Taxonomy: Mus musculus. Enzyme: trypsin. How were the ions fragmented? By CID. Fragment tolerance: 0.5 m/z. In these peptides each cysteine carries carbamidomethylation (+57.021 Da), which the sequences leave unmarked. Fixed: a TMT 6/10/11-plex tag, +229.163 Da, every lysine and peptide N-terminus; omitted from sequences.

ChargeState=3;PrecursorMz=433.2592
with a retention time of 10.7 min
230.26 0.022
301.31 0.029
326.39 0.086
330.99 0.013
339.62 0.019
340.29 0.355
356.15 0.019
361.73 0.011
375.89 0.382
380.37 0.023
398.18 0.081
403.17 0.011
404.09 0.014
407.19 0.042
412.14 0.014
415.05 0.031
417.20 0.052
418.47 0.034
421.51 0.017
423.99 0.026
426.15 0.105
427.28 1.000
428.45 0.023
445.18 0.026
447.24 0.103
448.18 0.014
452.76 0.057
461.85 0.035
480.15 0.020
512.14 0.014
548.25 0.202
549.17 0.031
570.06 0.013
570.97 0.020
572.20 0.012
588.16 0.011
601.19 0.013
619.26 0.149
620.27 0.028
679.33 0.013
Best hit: GASPHATAK, 0.99
Mods: only the fixed ones
Chemical formula: C51[13C]8H98N14[15N]2O16
Calculated monoisotopic mass: 1296.7556 Da
Mass error: +0.1 ppm
Matched intensity: 46%
Bond coverage: 4 of 8
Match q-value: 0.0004
Taxon: Mus musculus
Peak assignments: 447.24 y2+, 548.25 y3+, 619.26 y4+, 445.18 b3+, 340.29 b5++, 375.89 b6++, 426.15 b7++, 452.76 b8-H2O++, 448.18 y2+ iso1, 549.17 y3+ iso1, 620.27 y4+ iso1